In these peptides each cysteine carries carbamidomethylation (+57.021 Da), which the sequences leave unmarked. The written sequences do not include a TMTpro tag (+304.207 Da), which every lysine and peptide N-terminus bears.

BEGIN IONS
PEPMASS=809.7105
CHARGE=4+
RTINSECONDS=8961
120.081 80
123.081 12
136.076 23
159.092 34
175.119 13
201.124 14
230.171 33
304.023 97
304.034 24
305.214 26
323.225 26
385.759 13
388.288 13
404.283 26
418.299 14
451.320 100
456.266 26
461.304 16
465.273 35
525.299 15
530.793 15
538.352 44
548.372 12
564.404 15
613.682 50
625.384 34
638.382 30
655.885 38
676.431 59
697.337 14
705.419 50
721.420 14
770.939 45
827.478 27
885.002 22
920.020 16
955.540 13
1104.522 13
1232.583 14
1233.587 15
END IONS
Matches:
1) VFPDKDVMLNAAFALAADISSK (prob. 0.90)
Elemental formula: C129[13C]21H242N28[15N]6O41S
Theoretical neutral mass: 3234.8144 Da
Precursor mass error: -0.5 ppm
Explained intensity: 44%
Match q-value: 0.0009
Source protein: Delta(3,5)-Delta(2,4)-dienoyl-CoA isomerase, mitochondrial (Ech1, Q62651)
Position in protein: 245-266
Observed mass: 3234.813 Da
Annotated peaks: 451.320 (y1); 538.352 (y2); 625.384 (y3); 404.283 (b1); 655.885 (b6 2+); 705.419 (b7 2+); 770.939 (b8 2+); 827.478 (b9 2+); 920.020 (b11 2+); 955.540 (b12 2+); 201.124 (internal IS); 120.081 (imm F); 305.214 (whole tag)

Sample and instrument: The origin of the sample is Rattus norvegicus. The sample: strain: Wistar (RjHan:WI), male; material: liver; fraction: 1. Protease for the digest: trypsin. Acquired on Q Exactive HF with HCD.